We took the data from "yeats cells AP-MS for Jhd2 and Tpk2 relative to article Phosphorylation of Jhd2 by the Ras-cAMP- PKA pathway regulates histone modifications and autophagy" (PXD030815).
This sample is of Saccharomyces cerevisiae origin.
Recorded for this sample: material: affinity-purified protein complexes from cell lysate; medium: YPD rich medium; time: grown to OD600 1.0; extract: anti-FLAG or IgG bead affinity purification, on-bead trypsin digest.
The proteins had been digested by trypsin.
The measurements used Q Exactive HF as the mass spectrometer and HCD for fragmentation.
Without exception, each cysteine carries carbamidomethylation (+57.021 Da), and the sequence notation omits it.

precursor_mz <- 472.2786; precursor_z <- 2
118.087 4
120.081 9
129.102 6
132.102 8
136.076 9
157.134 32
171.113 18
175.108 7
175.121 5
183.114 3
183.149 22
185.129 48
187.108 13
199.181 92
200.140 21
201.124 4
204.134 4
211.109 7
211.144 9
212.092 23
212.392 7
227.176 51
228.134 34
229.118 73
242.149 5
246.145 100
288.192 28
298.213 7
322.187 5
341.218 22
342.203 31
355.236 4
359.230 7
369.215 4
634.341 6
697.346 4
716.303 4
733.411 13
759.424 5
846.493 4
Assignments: 129.102 -> y(1)-H2O; 183.149 -> a(2); 211.144 -> b(2); 634.341 -> y(6); 733.411 -> y(7); 846.493 -> y(8)
Candidate sequences:
1. PIVSASLEK (50%)